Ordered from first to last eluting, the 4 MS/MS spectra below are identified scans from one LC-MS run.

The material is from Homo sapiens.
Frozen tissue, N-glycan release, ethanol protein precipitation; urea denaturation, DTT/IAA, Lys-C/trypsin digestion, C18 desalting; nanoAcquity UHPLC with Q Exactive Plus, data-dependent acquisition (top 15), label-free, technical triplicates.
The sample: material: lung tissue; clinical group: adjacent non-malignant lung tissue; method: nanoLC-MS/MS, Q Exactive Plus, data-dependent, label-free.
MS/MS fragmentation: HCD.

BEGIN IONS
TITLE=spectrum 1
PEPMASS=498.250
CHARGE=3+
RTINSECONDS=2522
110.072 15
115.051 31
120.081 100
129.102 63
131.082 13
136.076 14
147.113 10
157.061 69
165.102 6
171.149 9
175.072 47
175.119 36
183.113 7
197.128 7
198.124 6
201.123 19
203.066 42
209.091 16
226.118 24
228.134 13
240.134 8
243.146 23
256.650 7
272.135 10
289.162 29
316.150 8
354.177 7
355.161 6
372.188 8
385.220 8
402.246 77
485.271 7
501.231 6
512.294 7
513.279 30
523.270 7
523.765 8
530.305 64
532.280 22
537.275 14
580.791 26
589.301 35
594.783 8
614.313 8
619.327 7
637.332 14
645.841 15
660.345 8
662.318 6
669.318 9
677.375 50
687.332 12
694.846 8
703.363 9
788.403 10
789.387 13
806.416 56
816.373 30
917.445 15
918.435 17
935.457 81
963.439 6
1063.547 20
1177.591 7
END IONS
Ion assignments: 120.081 = imm(F), 175.072 = a2, 175.119 = y1, 203.066 = b2, 228.134 = int. IN, 243.146 = int. NK, 272.135 = y2-NH3, 289.162 = y2, 316.150 = b3, 354.177 = int. NKE-H2O, 372.188 = int. NKE, 385.220 = y3-NH3, 402.246 = y3, 485.271 = int. INKE, 501.231 = int. NKEE, 512.294 = y4-H2O, 513.279 = y4-NH3, 523.270 = y8-H2O^2, 523.765 = y8-NH3^2, 530.305 = y4, 532.280 = y8^2, 580.791 = y9-NH3^2, 589.301 = y9^2, 637.332 = y10-NH3^2, 645.841 = y10^2, 660.345 = y5-NH3, 669.318 = b6-H2O, 677.375 = y5, 687.332 = b6, 694.846 = y11-NH3^2, 703.363 = y11^2, 788.403 = y6-H2O, 789.387 = y6-NH3, 806.416 = y6, 816.373 = b7, 917.445 = y7-H2O, 918.435 = y7-NH3, 935.457 = y7, 963.439 = b8, 1063.547 = y8, 1177.591 = y9
Sequence: SDINKEEFQLNR
Confidence in the match: firm, 99%
Mods: none
Molecular formula: C63H101N19O23
From protein: Collagen alpha-6(VI) chain (COL6A6, A6NMZ7)

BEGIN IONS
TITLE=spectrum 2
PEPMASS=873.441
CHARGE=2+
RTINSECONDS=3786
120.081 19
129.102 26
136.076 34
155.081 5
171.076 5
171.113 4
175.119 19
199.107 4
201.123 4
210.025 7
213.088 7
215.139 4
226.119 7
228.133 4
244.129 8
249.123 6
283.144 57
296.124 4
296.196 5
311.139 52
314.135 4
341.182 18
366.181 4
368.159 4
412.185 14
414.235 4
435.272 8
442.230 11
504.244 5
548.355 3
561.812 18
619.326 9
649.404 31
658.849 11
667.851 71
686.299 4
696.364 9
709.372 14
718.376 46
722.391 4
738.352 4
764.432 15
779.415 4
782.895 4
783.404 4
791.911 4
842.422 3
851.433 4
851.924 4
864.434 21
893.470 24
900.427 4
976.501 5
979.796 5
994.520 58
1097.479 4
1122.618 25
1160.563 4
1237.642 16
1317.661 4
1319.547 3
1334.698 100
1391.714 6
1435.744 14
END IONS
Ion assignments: 120.081 = imm(F), 136.076 = imm(Y), 171.113 = int. TP-CO, 175.119 = y1, 199.107 = int. TP, 213.088 = int. PN[Deamidated], 215.139 = int. TI, 244.129 = int. N[Deamidated]K, 249.123 = int. FT, 283.144 = a2, 296.124 = int. TPN[Deamidated]-H2O, 311.139 = b2, 314.135 = int. TPN[Deamidated], 341.182 = int. PN[Deamidated]K, 412.185 = b3, 435.272 = y3, 442.230 = int. TPN[Deamidated]K, 548.355 = y4, 561.812 = y9^2, 619.326 = y10^2, 649.404 = y5, 658.849 = y11-H2O^2, 667.851 = y11^2, 686.299 = int. PN[Deamidated]KTED, 709.372 = y12-H2O^2, 718.376 = y12^2, 764.432 = y6, 791.911 = y13^2, 864.434 = prec-H2O^2, 893.470 = y7, 994.520 = y8, 1097.479 = b9, 1122.618 = y9, 1237.642 = y10, 1317.661 = y11-NH3, 1334.698 = y11, 1435.744 = y12
Sequence: YFTPN[Deamidated]KTEDTIFLR
Confidence in the match: firm, 99%
Mods: deamidation on N5
Molecular formula: C81H120N18O25

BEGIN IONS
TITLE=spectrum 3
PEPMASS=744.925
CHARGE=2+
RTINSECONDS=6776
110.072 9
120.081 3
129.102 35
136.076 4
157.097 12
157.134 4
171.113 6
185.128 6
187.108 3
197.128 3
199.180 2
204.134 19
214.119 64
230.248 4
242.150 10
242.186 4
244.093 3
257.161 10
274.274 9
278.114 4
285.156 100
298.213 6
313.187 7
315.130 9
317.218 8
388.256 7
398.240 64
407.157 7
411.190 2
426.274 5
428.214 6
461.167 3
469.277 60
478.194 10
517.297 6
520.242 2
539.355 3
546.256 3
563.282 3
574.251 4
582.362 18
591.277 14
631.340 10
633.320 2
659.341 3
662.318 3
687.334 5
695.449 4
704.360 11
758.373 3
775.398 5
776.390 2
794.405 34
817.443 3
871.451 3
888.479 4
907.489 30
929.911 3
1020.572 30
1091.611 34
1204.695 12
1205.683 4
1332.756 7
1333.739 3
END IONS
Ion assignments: 129.102 = a1, 136.076 = imm(Y), 157.097 = b1, 157.134 = int. AL-CO, 185.128 = int. AL, 187.108 = y2-NH3, 204.134 = y2, 214.119 = b2, 242.150 = int. GAL, 242.186 = int. LK, 244.093 = int. NE, 257.161 = a3, 278.114 = int. YN, 285.156 = b3, 298.213 = int. LAL, 313.187 = int. GALA, 315.130 = int. NEA, 317.218 = y3, 388.256 = y4, 398.240 = b4, 407.157 = int. YNE, 428.214 = int. NEAL, 469.277 = b5, 478.194 = int. YNEA, 517.297 = y5, 520.242 = int. IYNE, 582.362 = b6, 631.340 = y6, 695.449 = b7, 776.390 = y7-H2O, 794.405 = y7, 907.489 = y8, 1020.572 = y9, 1091.611 = y10, 1204.695 = y11, 1332.756 = y13
Sequence: [Carbamyl]-LGALALIYNEALKG
Confidence in the match: firm, 99%
Mods: carbamylation on the N-terminus
Molecular formula: C68H113N17O20
From protein: Protein S100-A6 (S100A6, P06703)

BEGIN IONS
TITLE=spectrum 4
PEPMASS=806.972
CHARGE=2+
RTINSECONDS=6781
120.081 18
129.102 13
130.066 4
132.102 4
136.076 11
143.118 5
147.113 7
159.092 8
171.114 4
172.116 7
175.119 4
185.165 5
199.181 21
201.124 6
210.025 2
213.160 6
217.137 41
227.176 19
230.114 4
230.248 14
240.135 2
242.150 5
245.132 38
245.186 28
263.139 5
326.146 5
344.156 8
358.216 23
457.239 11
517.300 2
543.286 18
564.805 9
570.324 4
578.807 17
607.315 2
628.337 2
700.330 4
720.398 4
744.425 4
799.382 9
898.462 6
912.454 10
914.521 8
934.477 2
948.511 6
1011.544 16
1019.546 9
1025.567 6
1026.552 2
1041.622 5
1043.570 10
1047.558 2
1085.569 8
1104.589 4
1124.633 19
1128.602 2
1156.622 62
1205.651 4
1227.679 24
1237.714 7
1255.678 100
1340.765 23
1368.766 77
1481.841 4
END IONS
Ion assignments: 132.102 = y1, 143.118 = int. AV-CO, 171.114 = int. AV, 185.165 = int. LV-CO, 213.160 = int. LV, 217.137 = a2, 227.176 = y2-H2O, 245.132 = b2, 245.186 = y2, 358.216 = b3, 543.286 = b9^2, 570.324 = y10-NH3^2, 578.807 = b10^2, 628.337 = b11^2, 1041.622 = y9, 1085.569 = b9, 1227.679 = a11, 1237.714 = y11-H2O, 1255.678 = b11, 1340.765 = a12, 1368.766 = b12, 1481.841 = b13
Sequence: MLLVDELRDAVLLL
Confidence in the match: firm, 99%
Mods: none
Molecular formula: C73H129N17O21S
From protein: ADP-ribosylation factor 4 (ARF4, P18085)